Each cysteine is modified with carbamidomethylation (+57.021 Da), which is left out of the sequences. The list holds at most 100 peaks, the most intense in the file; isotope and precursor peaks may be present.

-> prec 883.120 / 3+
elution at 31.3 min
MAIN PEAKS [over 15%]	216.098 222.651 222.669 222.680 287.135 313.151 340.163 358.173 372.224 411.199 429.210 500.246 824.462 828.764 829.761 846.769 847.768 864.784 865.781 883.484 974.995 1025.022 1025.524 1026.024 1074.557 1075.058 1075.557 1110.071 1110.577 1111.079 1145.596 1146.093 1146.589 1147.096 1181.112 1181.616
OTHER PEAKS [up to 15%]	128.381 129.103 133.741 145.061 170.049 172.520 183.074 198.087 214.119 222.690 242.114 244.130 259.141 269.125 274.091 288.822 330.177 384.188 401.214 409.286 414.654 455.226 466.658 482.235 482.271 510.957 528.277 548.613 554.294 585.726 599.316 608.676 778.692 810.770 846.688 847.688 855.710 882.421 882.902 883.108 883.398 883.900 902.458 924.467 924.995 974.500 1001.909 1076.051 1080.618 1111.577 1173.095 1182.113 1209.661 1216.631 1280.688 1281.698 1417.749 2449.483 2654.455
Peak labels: 372.22 is y3 +PQK | 824.46 is y7 | 1080.62 is y10 +GAK | 1209.66 is y11 +Q(+0.98) | 1280.69 is y12 +A | 1417.75 is y13 +H | 974.50 is y18++ | 1110.07 is y21++ +AVT | 1145.60 is y22++ +A | 1181.11 is y23++ +A | 1216.63 is y24++ +A | 145.06 is b2 +SG | 216.10 is b3 +A | 287.14 is b4 +A | 358.17 is b5 +A | 429.21 is b6 +A | 500.25 is b7 +A | 599.32 is b8 +V | 129.10 is y1-H2O | 482.27 is y4-H2O | 198.09 is b3-H2O | 269.13 is b4-H2O | 340.16 is b5-H2O | 411.20 is b6-H2O | 482.24 is b7-H2O | 259.14 is a4 | 330.18 is a5 | 401.21 is a6 | 214.12 is AAA internal | 975.00 is y18++ isotope | 1110.58 is y21++ isotope | 1111.08 is y21++ 2nd isotope | 1111.58 is y21++ 3rd isotope | 1146.09 is y22++ isotope | 1146.59 is y22++ 2nd isotope | 1147.10 is y22++ 3rd isotope | 1181.62 is y23++ isotope | 1182.11 is y23++ 2nd isotope | 1281.70 is y12 isotope
Proposed peptides:
1. SGAAAAAVTTETAQHAQ(+0.98)GAKPQVQPQK | 98%
Modified residues: deamidation on Q17
Chemical formula: C111H183N35O40
Intensity explained: 46%
Backbone bonds with an ion: 14 of 26
Organism: Homo sapiens
Order not fixed by the main ion series: S1-G2, T10-Q14, G18-K20, P21-Q24, P25-K27

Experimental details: Source organism: Homo sapiens. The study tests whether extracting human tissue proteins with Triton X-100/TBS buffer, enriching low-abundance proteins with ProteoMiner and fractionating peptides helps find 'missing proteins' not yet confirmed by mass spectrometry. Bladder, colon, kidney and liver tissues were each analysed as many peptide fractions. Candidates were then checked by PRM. Recorded for this sample: material: kidney tissue; method: LC-MS/MS, Q Exactive HF. For digestion, trypsin was used. Fragment ions were generated by HCD.